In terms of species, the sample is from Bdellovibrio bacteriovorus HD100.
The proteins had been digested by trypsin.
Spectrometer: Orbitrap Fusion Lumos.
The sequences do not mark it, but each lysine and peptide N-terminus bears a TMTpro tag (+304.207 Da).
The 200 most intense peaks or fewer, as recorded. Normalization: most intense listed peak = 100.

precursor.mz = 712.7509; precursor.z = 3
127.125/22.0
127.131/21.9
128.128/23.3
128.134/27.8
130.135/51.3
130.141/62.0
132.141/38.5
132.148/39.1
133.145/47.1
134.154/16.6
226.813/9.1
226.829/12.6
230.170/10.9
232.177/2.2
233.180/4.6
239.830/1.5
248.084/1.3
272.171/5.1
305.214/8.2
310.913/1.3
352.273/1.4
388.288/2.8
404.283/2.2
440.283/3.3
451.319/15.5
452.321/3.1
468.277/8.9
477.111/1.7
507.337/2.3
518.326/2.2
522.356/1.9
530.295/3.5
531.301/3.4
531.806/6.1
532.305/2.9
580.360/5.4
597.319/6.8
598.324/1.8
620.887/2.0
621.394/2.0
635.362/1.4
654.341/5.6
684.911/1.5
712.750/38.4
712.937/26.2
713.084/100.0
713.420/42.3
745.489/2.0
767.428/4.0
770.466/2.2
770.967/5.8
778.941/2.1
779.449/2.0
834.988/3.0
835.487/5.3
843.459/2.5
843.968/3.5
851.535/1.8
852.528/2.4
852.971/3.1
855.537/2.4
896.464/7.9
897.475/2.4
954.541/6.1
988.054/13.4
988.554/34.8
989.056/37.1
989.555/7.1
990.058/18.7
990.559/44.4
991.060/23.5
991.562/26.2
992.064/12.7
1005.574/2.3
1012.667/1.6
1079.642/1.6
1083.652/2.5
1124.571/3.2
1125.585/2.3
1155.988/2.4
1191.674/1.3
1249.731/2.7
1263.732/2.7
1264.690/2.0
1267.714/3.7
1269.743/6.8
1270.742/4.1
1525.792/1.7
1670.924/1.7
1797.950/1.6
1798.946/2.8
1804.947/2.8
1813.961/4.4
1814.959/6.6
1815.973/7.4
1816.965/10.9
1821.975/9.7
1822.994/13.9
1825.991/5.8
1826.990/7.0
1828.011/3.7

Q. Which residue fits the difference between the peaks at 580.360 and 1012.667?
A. The residue mass of lysine (K) with a TMTpro tag is 432.302, which matches the gap of 432.307.

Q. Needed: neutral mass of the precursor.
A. 2135.231 Da, which is the difference m/z − 1.00728 multiplied by 3.

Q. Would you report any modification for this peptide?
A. No, none.

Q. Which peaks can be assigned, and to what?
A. y1+ +K = 451.319, y2+ +E = 580.360, y3+ +K = 1012.667, y5++ +VE = 620.887, y8++ +GLE = 770.466, y9++ +E = 834.988, b1+ +Y = 468.277, b2+ +E = 597.319, b3+ +G = 654.341, b4+ +L = 767.428, b5+ +E = 896.464, b7+ +VE = 1124.571, b8++ +K = 778.941, b9++ +E = 843.459, a1+ = 440.283, prec+++ = 712.750, tag ion = 305.214, tag reporter = 127.125, tag reporter = 127.131, tag reporter = 128.128, tag reporter = 128.134, tag reporter = 130.135, tag reporter = 130.141, tag reporter = 132.141, tag reporter = 132.148, tag reporter = 133.145, tag reporter = 134.154, y1+ M+1 = 452.321, b2+ M+1 = 598.324, y5++ M+1 = 621.394, b8++ M+1 = 779.449, y9++ M+1 = 835.487, b9++ M+1 = 843.968, b5+ M+1 = 897.475

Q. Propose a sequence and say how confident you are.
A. YEGLEVEKEK - 0.99

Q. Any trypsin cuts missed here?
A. No cut occurred after K8, so the count is 1.

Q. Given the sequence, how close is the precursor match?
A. The calculated m/z comes out at 712.7505, for an error of +0.6 ppm.

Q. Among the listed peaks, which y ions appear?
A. y1, y2, y3, y5, y8 and y9.

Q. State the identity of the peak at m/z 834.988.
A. m/z 834.988 corresponds to y9++, i.e. the last 9 residues (EGLEVEKEK), charge 2+.